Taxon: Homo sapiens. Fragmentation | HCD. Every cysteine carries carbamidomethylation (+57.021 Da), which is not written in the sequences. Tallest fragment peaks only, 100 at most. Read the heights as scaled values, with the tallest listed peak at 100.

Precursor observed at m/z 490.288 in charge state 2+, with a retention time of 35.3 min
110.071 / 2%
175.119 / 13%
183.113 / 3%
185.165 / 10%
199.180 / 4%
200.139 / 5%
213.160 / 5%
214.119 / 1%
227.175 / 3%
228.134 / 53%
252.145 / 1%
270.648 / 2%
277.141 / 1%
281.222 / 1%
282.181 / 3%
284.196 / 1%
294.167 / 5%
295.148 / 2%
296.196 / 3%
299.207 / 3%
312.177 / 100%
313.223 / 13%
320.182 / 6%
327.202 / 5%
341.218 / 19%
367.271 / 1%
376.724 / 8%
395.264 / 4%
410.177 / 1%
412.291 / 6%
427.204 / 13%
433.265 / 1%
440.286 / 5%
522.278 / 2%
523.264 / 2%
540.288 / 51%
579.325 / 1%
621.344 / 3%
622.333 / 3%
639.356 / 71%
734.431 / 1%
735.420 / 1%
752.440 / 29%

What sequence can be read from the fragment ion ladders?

Precursor m/z 490.288, charge 2+, neutral mass 978.561 Da.

Here is the y series, read from the C-terminus and starting from water plus a proton (19.018):
y1 175.119: +156.101 = R
y2 312.177: +137.058 = H
y3 427.204: +115.027 = D
y4 540.288: +113.084 = L/I
y5 639.356: +99.068 = V
y6 752.440: +113.084 = L/I
Subtracting the last y ion from MH+: 227.13 = a gap consistent with A + R, or L/I + N, or Q + V

b series read N-terminus first; origin at a proton (1.007):
b(n) 228.134: +227.127 = a gap consistent with A + R, or L/I + N, or Q + V
b(n) 341.218: +113.084 = L/I
b(n) 440.286: +99.068 = V

So far the sequence reads <227.127>LVLDHR, with masses in place of the unread parts. L = Leu or Ile.

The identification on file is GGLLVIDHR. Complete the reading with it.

227.127 Da is GGL, whose residues add up to 227.127.
The whole peptide comes to 978.561 Da, against 978.561 measured.

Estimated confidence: 0.99
Fragment ions: 110.07 imm(H), 175.12 y1, 185.17 internal-LV-CO, 199.18 internal-LL-CO, 200.14 a3, 213.16 internal-LV, 227.18 internal-LL, 228.13 b3, 270.65 y4²⁺, 284.20 internal-GLL, 294.17 y2-H2O, 295.15 y2-NH3, 312.18 y2, 313.22 a4, 320.18 y5²⁺, 341.22 b4, 376.72 y6²⁺, 410.18 y3-NH3, 412.29 a5, 427.20 y3, 433.27 y7²⁺, 440.29 b5, 522.28 y4-H2O, 523.26 y4-NH3, 540.29 y4, 621.34 y5-H2O, 622.33 y5-NH3, 639.36 y5, 734.43 y6-H2O, 735.42 y6-NH3, 752.44 y6